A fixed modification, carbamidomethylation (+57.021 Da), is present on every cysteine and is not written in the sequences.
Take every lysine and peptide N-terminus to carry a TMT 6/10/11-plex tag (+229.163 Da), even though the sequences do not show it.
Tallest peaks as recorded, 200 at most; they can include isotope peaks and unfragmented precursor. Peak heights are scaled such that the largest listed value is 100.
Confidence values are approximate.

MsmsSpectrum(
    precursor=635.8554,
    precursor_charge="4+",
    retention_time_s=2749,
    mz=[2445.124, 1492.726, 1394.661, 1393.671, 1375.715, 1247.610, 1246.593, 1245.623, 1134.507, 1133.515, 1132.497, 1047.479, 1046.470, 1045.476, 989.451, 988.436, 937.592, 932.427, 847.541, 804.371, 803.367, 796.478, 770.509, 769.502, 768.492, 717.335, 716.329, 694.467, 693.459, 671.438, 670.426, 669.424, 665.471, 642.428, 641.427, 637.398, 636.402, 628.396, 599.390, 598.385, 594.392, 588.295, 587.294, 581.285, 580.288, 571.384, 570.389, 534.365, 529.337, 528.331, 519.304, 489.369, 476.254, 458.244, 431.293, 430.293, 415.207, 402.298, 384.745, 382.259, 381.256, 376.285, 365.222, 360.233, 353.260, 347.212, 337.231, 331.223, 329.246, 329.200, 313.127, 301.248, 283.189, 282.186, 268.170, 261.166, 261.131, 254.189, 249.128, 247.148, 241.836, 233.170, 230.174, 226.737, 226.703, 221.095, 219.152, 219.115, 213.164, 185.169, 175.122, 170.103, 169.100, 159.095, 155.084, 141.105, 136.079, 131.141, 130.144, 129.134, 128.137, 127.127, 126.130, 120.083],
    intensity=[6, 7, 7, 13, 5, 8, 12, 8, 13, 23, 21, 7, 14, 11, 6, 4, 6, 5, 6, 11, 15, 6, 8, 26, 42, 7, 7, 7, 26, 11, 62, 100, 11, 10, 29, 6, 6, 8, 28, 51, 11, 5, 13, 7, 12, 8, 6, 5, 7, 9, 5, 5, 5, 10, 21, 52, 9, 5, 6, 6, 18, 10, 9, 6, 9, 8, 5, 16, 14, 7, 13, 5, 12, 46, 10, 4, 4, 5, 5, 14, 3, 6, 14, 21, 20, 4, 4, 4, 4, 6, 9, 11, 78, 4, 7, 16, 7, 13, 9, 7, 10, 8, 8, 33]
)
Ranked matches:
- TVPAAVPAIVFLSGGQSEE(-h2o)EATR - tentative
- TVPAAVPAIVFLSGGQSEEEAT(-h2o)R - speculative
- TVPAAVPAIVFLSGGQSEEE(-h2o)ATR - speculative
- TVPAAVPAIVFLSGGQSE(-h2o)EEATR - speculative
Measured neutral mass: 2539.392 Da
Fragment assignments, taking the likeliest candidate: 175.122 is y1; 347.212 is y3; 476.254 is y4; 587.294 is y5; 716.329 is y6; 803.367 is y7; 988.436 is y9; 1045.476 is y10; 1132.497 is y11; 331.223 is b1; 430.293 is b2; 598.385 is b4; 669.424 is b5; 768.492 is b6; 329.200 is y3-H2O; 458.244 is y4-H2O; 847.541 is b7-H2O; 402.298 is a2; 570.389 is a4; 641.427 is a5; 268.170 is int. VPA; 282.186 is int. PAI; 360.233 is int. IVF; 381.256 is int. VPAI; 528.331 is int. PAIVF; 120.083 is Imm-F; 230.174 is cleaved tag; 126.130 is tag reporter; 127.127 is tag reporter; 128.137 is tag reporter; 129.134 is tag reporter; 130.144 is tag reporter; 131.141 is tag reporter; 283.189 is int. PAI 13C; 382.259 is int. VPAI 13C; 431.293 is b2 13C; 588.295 is y5 13C; 599.390 is b4 13C; 642.428 is a5 13C; 670.426 is b5 13C; 671.438 is b5 13C2; 769.502 is b6 13C; 770.509 is b6 13C2; 804.371 is y7 13C; 1046.470 is y10 13C; 1047.479 is y10 13C2; 1133.515 is y11 13C; 1134.507 is y11 13C2

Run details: Biological source: Arabidopsis thaliana. Experimental condition: material: whole seedlings. Proteolysis: trypsin. MS instrument: Q Exactive | fragmentation: HCD.